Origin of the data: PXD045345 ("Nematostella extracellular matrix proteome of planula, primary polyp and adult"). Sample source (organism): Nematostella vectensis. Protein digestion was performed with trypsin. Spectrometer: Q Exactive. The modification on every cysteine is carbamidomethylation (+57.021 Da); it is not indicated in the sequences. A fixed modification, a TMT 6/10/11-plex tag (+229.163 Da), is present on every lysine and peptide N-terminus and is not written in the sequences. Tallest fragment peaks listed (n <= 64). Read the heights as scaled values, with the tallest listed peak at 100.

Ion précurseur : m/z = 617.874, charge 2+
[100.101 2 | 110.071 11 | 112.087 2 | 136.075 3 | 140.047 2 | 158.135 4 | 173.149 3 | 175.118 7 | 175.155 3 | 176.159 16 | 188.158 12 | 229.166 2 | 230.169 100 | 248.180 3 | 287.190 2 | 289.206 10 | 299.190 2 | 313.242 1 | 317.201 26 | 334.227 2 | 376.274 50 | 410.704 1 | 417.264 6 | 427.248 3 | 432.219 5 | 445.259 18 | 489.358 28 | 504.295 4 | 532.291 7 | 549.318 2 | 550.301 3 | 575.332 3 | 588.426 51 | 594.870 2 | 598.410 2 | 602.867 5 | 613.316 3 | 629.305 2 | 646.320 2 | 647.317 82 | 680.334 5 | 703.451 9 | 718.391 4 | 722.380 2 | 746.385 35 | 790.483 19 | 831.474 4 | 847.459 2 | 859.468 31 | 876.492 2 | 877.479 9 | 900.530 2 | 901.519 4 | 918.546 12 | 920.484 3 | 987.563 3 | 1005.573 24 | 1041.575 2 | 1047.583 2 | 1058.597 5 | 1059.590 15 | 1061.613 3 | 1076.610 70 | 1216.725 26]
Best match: SQSDVLK [0.99]
PTMs: only the fixed ones; Calculated mass: 1233.7334 Da; Bonds covered: 6 of 6; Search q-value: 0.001; Residues whose order the peaks leave open: none
Peak assignments: 230.169 is intact tag; 289.206 is a1; 317.201 is b1; 376.274 is y1; 417.264 is a2; 427.248 is b2-H2O; 445.259 is b2; 489.358 is y2; 504.295 is a3; 532.291 is b3; 588.426 is y3; 629.305 is b4-H2O; 647.317 is b4; 703.451 is y4; 718.391 is a5; 746.385 is b5; 790.483 is y5; 831.474 is a6; 859.468 is b6; 900.530 is y6-H2O; 901.519 is y6-NH3; 918.546 is y6